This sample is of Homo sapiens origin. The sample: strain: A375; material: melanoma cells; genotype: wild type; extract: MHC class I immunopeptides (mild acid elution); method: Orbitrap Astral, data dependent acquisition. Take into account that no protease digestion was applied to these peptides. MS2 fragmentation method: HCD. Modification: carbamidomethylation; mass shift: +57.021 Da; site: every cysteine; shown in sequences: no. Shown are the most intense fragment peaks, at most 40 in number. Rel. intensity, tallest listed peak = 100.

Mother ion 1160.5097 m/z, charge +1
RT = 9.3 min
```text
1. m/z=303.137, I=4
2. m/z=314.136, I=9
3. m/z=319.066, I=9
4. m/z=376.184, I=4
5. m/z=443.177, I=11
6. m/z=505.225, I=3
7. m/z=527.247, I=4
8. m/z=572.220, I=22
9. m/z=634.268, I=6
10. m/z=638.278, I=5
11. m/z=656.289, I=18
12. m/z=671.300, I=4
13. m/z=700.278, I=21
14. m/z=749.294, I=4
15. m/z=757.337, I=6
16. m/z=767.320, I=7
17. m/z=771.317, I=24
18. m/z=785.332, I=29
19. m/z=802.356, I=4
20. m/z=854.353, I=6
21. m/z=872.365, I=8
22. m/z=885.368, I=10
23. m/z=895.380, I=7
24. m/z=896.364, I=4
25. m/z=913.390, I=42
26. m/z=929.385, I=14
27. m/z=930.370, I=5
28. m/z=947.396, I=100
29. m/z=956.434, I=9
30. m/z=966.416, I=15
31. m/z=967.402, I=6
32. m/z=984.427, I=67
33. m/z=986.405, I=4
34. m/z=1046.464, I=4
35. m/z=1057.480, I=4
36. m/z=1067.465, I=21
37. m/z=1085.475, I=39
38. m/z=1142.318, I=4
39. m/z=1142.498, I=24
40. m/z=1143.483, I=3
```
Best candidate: GGVPTDEEQATG
ID confidence: almost certain, 99%
Other contenders: n/a
Elemental formula: C46H73N13O22
Calculated mass: 1159.4993 Da
Error: +2.7 ppm
Intensity explained: 87%
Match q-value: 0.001
Protein: Cytochrome c oxidase subunit 5B, mitochondrial (COX5B, P10606)
Organism: Homo sapiens
Order taken from the database: P4-T5
Peak labels: 314.136 (int(PTD)), 376.184 (y4), 443.177 (int(PTDE)), 505.225 (y5), 527.247 (b6), 572.220 (int(PTDEE)), 634.268 (y6), 638.278 (b7-H2O), 656.289 (b7), 700.278 (int(PTDEEQ)), 749.294 (y7), 757.337 (a8), 767.320 (b8-H2O), 785.332 (b8), 895.380 (b9-H2O), 896.364 (b9-NH3), 913.390 (b9), 929.385 (y9-H2O), 930.370 (y9-NH3), 947.396 (y9), 956.434 (a10), 966.416 (b10-H2O), 967.402 (b10-NH3), 984.427 (b10), 1046.464 (y10), 1057.480 (a11), 1067.465 (b11-H2O), 1085.475 (b11), 1142.498 (precursor-H2O), 1143.483 (precursor-NH3)